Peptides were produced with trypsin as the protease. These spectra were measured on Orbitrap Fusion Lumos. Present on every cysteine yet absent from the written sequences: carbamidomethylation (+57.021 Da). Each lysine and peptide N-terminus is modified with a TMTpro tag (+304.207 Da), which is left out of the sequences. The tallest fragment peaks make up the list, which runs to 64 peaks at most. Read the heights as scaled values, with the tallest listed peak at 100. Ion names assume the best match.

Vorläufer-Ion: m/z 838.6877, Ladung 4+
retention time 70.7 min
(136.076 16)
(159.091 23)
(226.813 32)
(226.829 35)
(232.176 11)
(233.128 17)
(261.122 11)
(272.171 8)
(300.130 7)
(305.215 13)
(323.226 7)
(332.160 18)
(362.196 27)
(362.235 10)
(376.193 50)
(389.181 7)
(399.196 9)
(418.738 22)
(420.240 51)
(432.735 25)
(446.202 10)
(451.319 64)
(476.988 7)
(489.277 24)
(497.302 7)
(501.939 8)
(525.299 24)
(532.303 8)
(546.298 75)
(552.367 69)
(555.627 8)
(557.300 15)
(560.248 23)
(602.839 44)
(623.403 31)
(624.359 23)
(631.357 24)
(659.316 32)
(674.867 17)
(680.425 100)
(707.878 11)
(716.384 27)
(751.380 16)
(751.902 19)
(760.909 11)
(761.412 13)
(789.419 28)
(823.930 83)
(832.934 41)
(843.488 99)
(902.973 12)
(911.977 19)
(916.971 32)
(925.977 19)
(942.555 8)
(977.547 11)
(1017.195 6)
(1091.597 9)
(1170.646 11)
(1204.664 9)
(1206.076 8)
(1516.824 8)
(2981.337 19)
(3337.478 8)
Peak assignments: imm(Y) 136.08, imm(W) 159.09, int. PY-CO 233.13, int. PY 261.12, int. AGGN 300.13, intact tag 305.22, int. PYA 332.16, b4++ 376.19, int. PYAG 389.18, b1+ 420.24, b5++ 432.74, int. PYAGG 446.20, y1+ 451.32, b6++ 489.28, b7++ 546.30, y2+ 552.37, b14+++ 555.63, b2+ 557.30, int. PYAGGN 560.25, b8++ 602.84, y3+ 623.40, b9++ 631.36, b10++ 674.87, y4+ 680.43, b11-H2O++ 716.38, b4+ 751.38, b12-H2O++ 751.90, b12++ 760.91, b12++ isotope 761.41, b13++ 789.42, b14-H2O++ 823.93, b14++ 832.93, y5+ 843.49, b15-H2O++ 916.97, b15++ 925.98, y6+ 942.56, b6+ 977.55, b7+ 1091.60, y9+ 1170.65, b8+ 1204.66
Candidate peptides:
1. N(+0.98)HGHIINIGSTAGSWPYAGGNVYGATK (firm)
Formula: C138[13C]14H229N37[15N]4O44; Precursor error: -2.3 ppm; Intensity explained: 77%; Cleavages seen: 20 of 26; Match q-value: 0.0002; Precursor neutral mass: 3350.722 Da